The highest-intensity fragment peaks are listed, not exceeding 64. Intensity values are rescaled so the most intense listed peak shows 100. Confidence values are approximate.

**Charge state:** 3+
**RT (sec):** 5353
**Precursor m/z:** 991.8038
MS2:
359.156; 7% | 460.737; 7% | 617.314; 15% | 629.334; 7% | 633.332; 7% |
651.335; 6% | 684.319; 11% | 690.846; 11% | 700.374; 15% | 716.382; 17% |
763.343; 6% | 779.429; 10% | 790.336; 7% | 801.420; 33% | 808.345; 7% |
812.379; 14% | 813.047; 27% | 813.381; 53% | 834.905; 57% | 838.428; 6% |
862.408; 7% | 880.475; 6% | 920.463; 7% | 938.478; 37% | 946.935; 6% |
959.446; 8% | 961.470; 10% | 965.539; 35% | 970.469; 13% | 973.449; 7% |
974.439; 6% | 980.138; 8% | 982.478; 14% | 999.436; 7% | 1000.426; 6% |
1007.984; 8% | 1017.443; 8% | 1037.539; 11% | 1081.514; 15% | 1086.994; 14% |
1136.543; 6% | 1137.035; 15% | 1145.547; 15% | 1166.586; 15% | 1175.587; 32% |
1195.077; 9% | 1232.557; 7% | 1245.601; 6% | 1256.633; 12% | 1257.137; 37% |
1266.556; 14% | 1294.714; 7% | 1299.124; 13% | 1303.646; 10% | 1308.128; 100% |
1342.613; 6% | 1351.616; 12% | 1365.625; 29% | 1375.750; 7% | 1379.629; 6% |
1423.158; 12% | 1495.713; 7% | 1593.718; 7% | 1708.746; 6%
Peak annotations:
y5: 629.334
y6 +A: 700.374
y7 +T: 801.420
y8 +H: 938.478
y9 +V: 1037.539
y10 +E: 1166.586
y11^2 +V: 633.332
y12^2 +D: 690.846
y13 +D: 1495.713
y17^2: 1007.984
y18^2 +F: 1081.514
y19^2 +Q: 1145.547
y20^2 +V: 1195.077
y22^2 +PE: 1308.128
y24^2 +DD: 1423.158
b3 +KDD: 359.156
b6 +PEV: 684.319
b7 +Q: 812.379
b8 +F: 959.446
b10 +SW: 1232.557
b11 +F: 1379.629
b13 +VD: 1593.718
b14 +D: 1708.746
b18^2: 1086.994
b23^2: 1351.616
y8-H2O: 920.463
y8-H2O^2: 460.737
y19-H2O^2: 1136.543
y19-NH3^2: 1137.035
y22-H2O^2: 1299.124
b23-H2O^2: 1342.613
Best match: KDDPEVQFSWFVDDVEVHTAQTQPR [secure, 99%]
Modifications: none; Elemental formula: C132H193N35O44; Theoretical neutral mass: 2972.3941 Da; Explained intensity: 47%; Cleavages seen: 18 of 24; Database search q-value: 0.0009; Measured neutral mass: 2972.390 Da; Cleavage: one end was not made by the enzyme

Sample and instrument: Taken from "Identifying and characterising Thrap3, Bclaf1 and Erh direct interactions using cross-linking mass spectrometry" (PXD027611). Sample from Mus musculus. For digestion, trypsin was used. Instrument: Orbitrap Fusion Lumos, CID.